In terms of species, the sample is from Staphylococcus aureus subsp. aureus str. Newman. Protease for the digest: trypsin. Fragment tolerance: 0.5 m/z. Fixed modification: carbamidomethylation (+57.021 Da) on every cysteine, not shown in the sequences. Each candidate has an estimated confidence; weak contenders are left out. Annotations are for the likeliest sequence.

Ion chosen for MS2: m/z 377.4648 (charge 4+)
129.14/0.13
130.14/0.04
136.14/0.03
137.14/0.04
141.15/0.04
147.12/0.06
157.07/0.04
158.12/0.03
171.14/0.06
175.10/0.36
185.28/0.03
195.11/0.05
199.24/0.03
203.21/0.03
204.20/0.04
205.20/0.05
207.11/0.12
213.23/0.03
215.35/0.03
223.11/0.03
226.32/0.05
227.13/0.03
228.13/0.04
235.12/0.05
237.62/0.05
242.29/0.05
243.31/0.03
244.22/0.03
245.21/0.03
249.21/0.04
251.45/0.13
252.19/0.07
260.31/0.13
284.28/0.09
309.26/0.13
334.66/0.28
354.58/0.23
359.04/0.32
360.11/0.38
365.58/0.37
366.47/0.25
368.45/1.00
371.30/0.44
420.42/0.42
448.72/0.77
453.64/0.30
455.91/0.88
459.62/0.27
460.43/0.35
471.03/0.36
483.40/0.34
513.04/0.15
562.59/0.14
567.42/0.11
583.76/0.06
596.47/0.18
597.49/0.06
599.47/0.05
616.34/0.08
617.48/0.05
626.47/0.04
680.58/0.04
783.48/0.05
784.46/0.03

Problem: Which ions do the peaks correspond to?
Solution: [(147.12, "y1"), (204.20, "y2"), (567.42, "y5"), (284.28, "y5++"), (334.66, "y6++"), (783.48, "y7"), (513.04, "y9++"), (562.59, "y10++"), (626.47, "y11++"), (483.40, "b4"), (596.47, "b5"), (420.42, "b7++"), (471.03, "b8++"), (228.13, "a2"), (129.14, "a1 or y1-H2O"), (597.49, "b5 iso1"), (784.46, "y7 iso1")]

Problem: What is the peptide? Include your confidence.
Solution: RVQVIKDTPEHGK
ID confidence: 99%